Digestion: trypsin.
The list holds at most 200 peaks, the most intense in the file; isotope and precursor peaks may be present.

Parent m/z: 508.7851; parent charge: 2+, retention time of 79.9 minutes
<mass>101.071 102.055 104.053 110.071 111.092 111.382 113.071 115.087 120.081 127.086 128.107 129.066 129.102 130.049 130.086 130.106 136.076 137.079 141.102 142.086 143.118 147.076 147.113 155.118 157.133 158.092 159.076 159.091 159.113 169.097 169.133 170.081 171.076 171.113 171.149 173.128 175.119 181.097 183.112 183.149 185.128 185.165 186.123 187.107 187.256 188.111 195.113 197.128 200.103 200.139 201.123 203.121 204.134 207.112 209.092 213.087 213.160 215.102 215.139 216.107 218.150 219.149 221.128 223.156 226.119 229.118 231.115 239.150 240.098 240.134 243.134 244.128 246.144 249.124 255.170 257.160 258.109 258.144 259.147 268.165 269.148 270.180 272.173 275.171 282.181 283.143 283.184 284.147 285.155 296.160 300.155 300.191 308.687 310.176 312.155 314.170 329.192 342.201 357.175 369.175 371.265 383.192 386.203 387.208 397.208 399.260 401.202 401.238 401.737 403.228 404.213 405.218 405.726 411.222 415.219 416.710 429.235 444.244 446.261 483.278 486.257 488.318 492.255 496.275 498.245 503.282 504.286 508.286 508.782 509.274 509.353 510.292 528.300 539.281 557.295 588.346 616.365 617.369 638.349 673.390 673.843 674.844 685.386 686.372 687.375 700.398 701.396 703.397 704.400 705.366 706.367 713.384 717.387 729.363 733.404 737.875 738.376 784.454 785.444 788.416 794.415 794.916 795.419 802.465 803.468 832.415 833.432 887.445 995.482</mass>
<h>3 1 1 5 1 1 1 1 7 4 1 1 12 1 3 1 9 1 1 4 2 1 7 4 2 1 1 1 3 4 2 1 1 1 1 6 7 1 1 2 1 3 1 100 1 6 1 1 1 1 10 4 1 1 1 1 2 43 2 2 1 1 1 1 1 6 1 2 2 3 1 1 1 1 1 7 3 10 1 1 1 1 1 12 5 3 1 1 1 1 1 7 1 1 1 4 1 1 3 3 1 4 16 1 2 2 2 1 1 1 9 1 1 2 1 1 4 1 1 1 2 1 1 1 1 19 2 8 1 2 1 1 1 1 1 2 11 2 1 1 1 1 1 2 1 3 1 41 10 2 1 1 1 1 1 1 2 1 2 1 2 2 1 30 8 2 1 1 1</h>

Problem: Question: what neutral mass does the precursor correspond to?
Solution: First m/z − 1.00728, then × 2: 1015.556 Da.

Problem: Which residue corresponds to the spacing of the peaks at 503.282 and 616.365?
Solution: A difference of 113.083 is observed; it matches leucine or isoleucine (L/I), residue mass 113.084.

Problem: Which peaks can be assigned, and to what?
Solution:
ion	m/z
y1	147.113
y2	275.171
y3	404.213
y4	503.282
y5	616.365
y5²⁺	308.687
y6	703.397
y7	802.465
b2	215.102
b3	314.170
b4	401.202
y1-H2O	129.102
y1-NH3	130.086
y2-H2O	257.160
y2-NH3	258.144
y3-H2O	386.203
y4-NH3	486.257
y6-H2O	685.386
y6-NH3	686.372
y7-H2O	784.454
y7-NH3	785.444
b3-H2O	296.160
b4-H2O	383.192
b5-H2O	496.275
a2	187.107
parent²⁺	508.782
SI-CO internal	173.128
SI-H2O internal	183.112
IV-CO internal	185.165
SI internal	201.123
IV internal	213.160
VE internal	229.118
EQ-H2O internal	240.098
EQ internal	258.109
VSI-H2O internal	282.181
VSI internal	300.191
IVE internal	342.201
VEQ internal	357.175
VVSI internal	399.260
SIVE internal	429.235
Imm-Q	101.071
Imm-E	102.055
y1-H2O M+1	130.106
a2 M+1	188.111
b2 M+1	216.107
y2-NH3 M+1	259.147
VSI-H2O internal M+1	283.184
y3-H2O M+1	387.208
y3 M+1	405.218
y4 M+1	504.286
y5 M+1	617.369
y6-NH3 M+1	687.375
y6 M+1	704.400
y7 M+1	803.468

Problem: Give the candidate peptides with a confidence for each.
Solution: DVVSIVEQK [99%]

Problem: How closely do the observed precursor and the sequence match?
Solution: Calc. m/z 508.7848, error +0.7 ppm.

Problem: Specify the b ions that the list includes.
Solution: b2, b3 and b4.